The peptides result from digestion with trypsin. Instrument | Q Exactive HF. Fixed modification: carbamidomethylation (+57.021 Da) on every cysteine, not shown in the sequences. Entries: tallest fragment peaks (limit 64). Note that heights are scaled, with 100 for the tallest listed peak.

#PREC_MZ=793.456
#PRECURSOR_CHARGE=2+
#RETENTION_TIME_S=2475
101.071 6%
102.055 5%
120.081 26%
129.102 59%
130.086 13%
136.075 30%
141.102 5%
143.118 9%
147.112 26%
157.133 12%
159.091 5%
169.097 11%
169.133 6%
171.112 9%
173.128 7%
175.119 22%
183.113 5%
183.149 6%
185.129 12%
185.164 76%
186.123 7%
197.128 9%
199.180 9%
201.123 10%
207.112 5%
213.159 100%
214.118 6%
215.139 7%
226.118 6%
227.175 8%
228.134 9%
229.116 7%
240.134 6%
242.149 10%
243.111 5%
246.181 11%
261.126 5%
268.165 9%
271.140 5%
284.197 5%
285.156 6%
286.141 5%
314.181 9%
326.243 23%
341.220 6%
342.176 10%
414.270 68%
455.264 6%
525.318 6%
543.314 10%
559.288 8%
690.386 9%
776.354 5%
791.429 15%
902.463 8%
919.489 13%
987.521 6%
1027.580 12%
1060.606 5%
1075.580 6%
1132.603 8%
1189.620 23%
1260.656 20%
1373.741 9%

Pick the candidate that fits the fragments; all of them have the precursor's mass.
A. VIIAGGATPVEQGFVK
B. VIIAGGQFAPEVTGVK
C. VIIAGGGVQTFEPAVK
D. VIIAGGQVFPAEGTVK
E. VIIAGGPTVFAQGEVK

C (VIIAGGGVQTFEPAVK).

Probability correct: 0.99
Peak annotations:
101.071,Imm-Q
102.055,Imm-E
120.081,Imm-F
129.102,y1-H2O
130.086,y1-NH3
141.102,internal PA-CO
143.118,internal AV-CO
147.112,y1
157.133,internal IA-CO
169.097,internal PA
171.112,internal AV
185.129,internal IA
185.164,a2
199.180,internal II-CO
213.159,b2
214.118,internal GGV
227.175,internal II
228.134,internal VQ
242.149,internal IAG
246.181,y2
268.165,internal PAV
271.140,internal GGGV
285.156,internal GVQ
326.243,b3
342.176,internal GGVQ
414.270,y4
543.314,y5
690.386,y6
791.429,y7
902.463,y8-NH3
919.489,y8
1075.580,y10
1132.603,y11
1189.620,y12
1260.656,y13
1373.741,y14